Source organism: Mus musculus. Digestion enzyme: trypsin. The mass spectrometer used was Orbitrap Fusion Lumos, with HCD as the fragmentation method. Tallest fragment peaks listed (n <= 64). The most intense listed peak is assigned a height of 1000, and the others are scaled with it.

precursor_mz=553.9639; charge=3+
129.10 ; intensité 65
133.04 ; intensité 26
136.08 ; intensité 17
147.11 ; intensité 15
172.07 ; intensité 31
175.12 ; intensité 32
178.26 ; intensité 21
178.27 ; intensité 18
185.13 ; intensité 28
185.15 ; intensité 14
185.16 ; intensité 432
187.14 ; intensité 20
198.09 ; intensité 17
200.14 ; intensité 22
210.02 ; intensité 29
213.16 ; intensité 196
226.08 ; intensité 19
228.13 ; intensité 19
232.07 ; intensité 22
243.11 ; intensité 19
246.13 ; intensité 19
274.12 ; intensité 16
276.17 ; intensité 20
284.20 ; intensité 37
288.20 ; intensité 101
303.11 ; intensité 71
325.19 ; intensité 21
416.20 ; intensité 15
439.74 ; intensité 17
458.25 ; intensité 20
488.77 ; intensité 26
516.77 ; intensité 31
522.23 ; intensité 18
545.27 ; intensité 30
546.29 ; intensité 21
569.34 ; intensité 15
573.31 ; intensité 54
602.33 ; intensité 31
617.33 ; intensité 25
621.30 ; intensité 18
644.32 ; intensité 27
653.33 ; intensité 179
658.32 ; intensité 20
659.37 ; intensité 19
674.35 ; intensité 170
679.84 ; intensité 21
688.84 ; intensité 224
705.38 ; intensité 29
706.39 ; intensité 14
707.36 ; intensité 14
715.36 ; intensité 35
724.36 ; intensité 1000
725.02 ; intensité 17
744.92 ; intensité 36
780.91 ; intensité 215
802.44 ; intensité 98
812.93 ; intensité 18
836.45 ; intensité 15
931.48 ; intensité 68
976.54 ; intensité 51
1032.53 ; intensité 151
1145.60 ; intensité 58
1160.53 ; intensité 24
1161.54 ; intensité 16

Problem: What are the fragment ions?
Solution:
y1 +R 175.12
y2 +L 288.20
y4 +EE 546.29
y5 +A 617.33
y6 +G 674.35
y7 +K 802.44
y8 +E 931.48
y9 +T 1032.53
y9(2+) 516.77
y10(2+) +L 573.31
y11(2+) +C[Carbamidomethyl] 653.33
y12(2+) +A 688.84
y13(2+) +A 724.36
y14(2+) +L 780.91
b2 +VL 213.16
b3 +A 284.20
y11-H2O(2+) 644.32
y12-H2O(2+) 679.84
y13-H2O(2+) 715.36
a2 185.16
internal-LA 185.13
internal-AC[Carbamidomethyl] 232.07
internal-C[Carbamidomethyl]L-CO 246.13
internal-C[Carbamidomethyl]L 274.12
internal-AAC[Carbamidomethyl] 303.11
imm. C(cam) 133.04

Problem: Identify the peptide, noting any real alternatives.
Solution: VLAAC[Carbamidomethyl]LTEKGAEELR
Conf.: 99%

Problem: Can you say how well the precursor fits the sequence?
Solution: The calculated m/z comes out at 553.9627, for an error of +2.2 ppm.